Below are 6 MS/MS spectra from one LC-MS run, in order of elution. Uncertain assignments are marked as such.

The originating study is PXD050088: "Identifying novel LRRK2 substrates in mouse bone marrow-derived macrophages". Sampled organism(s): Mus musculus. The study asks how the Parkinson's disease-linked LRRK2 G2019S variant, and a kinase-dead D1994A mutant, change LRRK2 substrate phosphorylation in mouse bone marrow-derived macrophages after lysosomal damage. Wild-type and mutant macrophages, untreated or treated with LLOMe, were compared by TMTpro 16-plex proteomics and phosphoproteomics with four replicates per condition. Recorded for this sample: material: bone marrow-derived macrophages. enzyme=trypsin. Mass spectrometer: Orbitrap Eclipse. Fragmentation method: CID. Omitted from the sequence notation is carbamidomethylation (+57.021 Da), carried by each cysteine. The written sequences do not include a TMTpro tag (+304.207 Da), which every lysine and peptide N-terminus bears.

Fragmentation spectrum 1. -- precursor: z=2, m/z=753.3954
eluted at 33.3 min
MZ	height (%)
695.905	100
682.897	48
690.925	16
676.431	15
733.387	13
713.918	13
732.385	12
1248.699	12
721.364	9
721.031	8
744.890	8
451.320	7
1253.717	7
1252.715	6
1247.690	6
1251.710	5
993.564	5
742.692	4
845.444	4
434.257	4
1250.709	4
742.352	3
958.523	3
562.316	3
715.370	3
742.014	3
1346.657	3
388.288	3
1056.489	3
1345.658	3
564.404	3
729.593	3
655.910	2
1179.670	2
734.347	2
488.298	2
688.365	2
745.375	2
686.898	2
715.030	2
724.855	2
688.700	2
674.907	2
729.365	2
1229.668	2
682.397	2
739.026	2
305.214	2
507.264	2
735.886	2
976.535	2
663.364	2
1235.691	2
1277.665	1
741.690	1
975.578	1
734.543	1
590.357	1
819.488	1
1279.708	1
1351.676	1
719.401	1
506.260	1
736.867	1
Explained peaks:
- y1 +K, 451.320
- y3 +PQ, 676.431
- b1 +E, 434.257
- b2 +Q, 562.316
- b3 +T, 663.364
- b4-H3PO4, 732.385
- parent-NH3^2, 744.890
- cleaved tag, 305.214
Suggested sequence: EQTS[Phospho]PQK
Chance of being right: 0.90

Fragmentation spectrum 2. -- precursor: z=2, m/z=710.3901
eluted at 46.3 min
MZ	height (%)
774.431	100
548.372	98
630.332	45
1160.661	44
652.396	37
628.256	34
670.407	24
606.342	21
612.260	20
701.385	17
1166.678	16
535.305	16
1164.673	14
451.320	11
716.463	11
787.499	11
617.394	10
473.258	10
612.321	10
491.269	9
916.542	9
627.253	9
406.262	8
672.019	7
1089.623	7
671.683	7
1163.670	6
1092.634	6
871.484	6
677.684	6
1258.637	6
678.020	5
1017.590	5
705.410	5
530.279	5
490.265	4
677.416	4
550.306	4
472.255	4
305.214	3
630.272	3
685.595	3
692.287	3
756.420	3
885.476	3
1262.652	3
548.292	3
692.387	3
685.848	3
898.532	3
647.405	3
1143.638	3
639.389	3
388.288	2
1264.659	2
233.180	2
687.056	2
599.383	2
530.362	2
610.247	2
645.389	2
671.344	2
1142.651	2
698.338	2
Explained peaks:
- y1 +K, 451.320
- y2 +P, 548.372
- b1 +T, 406.262
- y2-H2O, 530.362
- y6-H3PO4, 916.542
- b5-H3PO4, 774.431
- b6-H3PO4, 871.484
- parent-H2O^2, 701.385
- cleaved tag, 305.214
Suggested sequence: TTSPT[Phospho]PK
Chance of being right: 0.50
Competing matches: TTS[Phospho]PTPK, 0.30; TT[Phospho]SPTPK, 0.10

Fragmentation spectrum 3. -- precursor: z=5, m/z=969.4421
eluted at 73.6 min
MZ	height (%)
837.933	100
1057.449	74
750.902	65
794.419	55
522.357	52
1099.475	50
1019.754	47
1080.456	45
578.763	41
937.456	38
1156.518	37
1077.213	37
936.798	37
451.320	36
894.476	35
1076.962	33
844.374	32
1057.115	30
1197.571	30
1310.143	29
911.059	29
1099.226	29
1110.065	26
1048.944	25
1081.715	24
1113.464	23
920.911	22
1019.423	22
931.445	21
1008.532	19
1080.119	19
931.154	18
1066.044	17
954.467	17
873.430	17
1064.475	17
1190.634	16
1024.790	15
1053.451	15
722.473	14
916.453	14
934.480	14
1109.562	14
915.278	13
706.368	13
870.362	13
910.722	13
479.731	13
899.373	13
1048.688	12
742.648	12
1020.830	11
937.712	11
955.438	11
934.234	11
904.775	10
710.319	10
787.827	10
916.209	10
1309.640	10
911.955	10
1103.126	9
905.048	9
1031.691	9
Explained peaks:
- y1 +K, 451.320
- y2 +A, 522.357
- y4 +SI, 722.473
- y8, 1190.634
- y11^2 +PNV, 750.902
- y12^2 +S, 794.419
- y13^2 +S, 837.933
- y14^2 +I, 894.476
- y16^2 +ID, 1008.532
- y17^2 +D, 1066.044
- y18^2 +S, 1109.562
- y22^2, 1309.640
- y22^3, 873.430
- b4, 706.368
- b6^2 +HD, 479.731
- b17^2, 1113.464
- b17^3, 742.648
- b22^3, 905.048
- b25^3 +DID, 1019.423
- b26^3 +I, 1057.115
- b8-H3PO4, 1156.518
- b8-H3PO4^2, 578.763
- b12-H3PO4^2, 844.374
- b17-H3PO4^2, 1064.475
- b25^3+i, 1019.754
- b26^3+i, 1057.449
- y18^2+i, 1110.065
- y22^2+i, 1310.143
Suggested sequence: NTADHDES[Phospho]PPRT[Phospho]PTGNAPSSESDIDISSPNVSHDESIAK
Chance of being right: 0.85

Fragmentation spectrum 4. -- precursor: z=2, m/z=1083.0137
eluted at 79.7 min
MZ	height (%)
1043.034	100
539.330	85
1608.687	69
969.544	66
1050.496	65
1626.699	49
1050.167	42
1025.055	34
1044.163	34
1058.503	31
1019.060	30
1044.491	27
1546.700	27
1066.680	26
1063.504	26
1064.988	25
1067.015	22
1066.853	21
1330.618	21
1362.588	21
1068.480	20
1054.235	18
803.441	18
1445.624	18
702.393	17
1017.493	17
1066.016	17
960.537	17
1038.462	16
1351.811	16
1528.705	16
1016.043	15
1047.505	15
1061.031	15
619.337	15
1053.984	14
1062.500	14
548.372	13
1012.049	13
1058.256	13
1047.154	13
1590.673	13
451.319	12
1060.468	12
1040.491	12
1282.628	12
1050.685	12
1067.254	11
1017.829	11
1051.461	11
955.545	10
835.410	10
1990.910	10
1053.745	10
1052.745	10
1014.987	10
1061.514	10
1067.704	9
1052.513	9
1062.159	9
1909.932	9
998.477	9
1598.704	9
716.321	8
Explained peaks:
- y5, 539.330
- y6 +Y, 702.393
- y7 +T, 803.441
- y11, 1330.618
- y13 +SE, 1546.700
- b3 +GQE, 619.337
- b5 +SE, 835.410
- b9, 1362.588
- b11 +TY, 1626.699
- b15, 1990.910
- b10-H2O, 1445.624
- b11-H2O, 1608.687
- a11, 1598.704
Suggested sequence: GQESEY[Phospho]GNITYPPAVR
Chance of being right: 0.90

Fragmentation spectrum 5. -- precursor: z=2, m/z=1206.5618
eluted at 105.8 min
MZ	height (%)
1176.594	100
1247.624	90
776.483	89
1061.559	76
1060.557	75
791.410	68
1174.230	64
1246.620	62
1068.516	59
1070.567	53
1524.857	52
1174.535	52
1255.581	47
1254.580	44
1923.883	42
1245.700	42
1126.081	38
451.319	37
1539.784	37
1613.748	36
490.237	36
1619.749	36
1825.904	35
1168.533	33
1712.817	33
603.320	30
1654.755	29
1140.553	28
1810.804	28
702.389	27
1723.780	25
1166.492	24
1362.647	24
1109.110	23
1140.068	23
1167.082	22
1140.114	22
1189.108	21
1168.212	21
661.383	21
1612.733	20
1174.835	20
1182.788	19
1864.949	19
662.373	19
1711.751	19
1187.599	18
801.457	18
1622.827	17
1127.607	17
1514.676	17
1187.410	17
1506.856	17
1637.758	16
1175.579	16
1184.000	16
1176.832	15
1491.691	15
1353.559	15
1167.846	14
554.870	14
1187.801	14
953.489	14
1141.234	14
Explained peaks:
- y5, 490.237
- y6 +I, 603.320
- y7 +V, 702.389
- y8 +V, 801.457
- y10 +CV, 1060.557
- y11 +D, 1175.579
- y12 +A, 1246.620
- b7, 1166.492
- b4-H3PO4, 661.383
- b6-H3PO4, 953.489
- b7-H3PO4, 1068.516
- b9-H3PO4, 1254.580
- y10+i, 1061.559
- y12+i, 1247.624
- b9-H3PO4+i, 1255.581
Suggested sequence: SSLS[Phospho]YEDADCVVVIGGNSR
Chance of being right: 0.55
Competing matches: S[Phospho]SLSYEDADCVVVIGGNSR, 0.25; SS[Phospho]LSYEDADCVVVIGGNSR, 0.15

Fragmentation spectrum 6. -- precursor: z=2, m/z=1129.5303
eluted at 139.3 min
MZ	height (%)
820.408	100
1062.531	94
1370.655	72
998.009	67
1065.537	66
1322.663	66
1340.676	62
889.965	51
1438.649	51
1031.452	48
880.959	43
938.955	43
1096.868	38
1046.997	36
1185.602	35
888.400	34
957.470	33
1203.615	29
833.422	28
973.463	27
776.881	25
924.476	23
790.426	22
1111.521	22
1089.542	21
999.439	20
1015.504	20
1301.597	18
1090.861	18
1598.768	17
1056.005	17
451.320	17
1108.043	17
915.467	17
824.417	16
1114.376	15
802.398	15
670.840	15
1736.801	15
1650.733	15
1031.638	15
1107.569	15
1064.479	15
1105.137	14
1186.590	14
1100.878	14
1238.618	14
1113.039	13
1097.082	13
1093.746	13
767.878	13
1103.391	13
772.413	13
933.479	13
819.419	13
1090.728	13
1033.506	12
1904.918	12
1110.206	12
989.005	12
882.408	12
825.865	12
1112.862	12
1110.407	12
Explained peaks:
- y7, 820.408
- y8 +H, 957.470
- y12, 1370.655
- y14 +LD, 1598.768
- b5, 888.400
- b9, 1301.597
- b10 +H, 1438.649
- b12 +PD, 1650.733
- b12^2, 825.865
- b13^2 +L, 882.408
- b14^2 +L, 938.955
- b16^2 +SF, 1056.005
- y7-H2O, 802.398
- y11-H2O, 1238.618
- b5-H3PO4, 790.426
- b7-H3PO4, 1033.506
- b9-H3PO4, 1203.615
- b10-H3PO4, 1340.676
- b10-H3PO4^2, 670.840
- b12-H3PO4^2, 776.881
- b13-H3PO4^2, 833.422
- b14-H3PO4^2, 889.965
- b15-H3PO4^2, 933.479
- b15-H2O^2, 973.463
- b16-H2O^2, 1046.997
Suggested sequence: TSS[Phospho]LDNEGLHPDLLSFE
Chance of being right: 0.35
Competing matches: T[Phospho]SSLDNEGLHPDLLSFE, 0.30; TS[Phospho]SLDNEGLHPDLLSFE, 0.30